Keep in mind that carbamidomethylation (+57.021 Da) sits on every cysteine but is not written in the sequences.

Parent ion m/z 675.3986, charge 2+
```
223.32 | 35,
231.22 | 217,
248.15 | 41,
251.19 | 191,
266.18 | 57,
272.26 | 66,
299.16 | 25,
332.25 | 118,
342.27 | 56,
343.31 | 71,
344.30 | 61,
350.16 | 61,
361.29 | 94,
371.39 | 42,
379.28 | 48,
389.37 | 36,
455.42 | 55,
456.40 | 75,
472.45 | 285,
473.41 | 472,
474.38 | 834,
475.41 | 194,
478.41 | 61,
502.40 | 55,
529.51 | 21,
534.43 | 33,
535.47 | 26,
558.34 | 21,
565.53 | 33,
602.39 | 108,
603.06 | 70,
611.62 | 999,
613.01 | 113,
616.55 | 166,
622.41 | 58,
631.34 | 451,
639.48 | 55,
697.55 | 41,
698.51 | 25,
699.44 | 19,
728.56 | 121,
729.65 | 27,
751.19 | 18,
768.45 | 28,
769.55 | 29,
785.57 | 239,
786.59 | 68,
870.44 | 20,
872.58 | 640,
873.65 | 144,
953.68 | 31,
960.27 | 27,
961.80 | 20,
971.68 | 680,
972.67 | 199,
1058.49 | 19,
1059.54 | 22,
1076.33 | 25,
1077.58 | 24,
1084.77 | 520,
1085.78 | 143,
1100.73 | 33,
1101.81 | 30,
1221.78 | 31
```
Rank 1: KHLVSGPEIITR
Match confidence: very high
PTMs: none
Formula: C60H104N18O17
Error: -0.0 ppm
Share of listed intensity explained: 60%
Backbone bonds with an ion: 9 of 11
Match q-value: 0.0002
Protein match: Ribonuclease J2 (rnjB, O31760)
Location: 478-489
Organism: Bacillus subtilis
Residues the ladder does not order: I10-R12
Annotated peaks: b2 at 266.18 | b3-18 at 361.29 | y3-18 at 371.39 | b3 at 379.28 | y3 at 389.37 | b9-18^2 at 472.45 | b4 at 478.41 | y4 at 502.40 | b5 at 565.53 | y11-18^2 at 602.39 | y11^2 at 611.62 | b6 at 622.41 | y5 at 631.34 | y6 at 728.56 | y6 isotope at 729.65 | y7-17 at 768.45 | y7 at 785.57 | y7 isotope at 786.59 | y8 at 872.58 | y8 isotope at 873.65 | y9-18 at 953.68 | y9 at 971.68 | y9 isotope at 972.67 | y10 at 1084.77 | y10 isotope at 1085.78 | y11 at 1221.78

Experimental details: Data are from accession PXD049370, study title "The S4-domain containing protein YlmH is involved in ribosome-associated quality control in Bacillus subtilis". Taxonomy: Bacillus subtilis subsp. subtilis str. 168. Experimental condition: strain: 168; material: cells; medium: LB; extract: anti-FLAG affinity pull-down, in-gel tryptic digest. The peptides result from digestion with trypsin. Instrument = Q Exactive Plus. Fragments were measured at unit resolution, so match them within 0.5 m/z.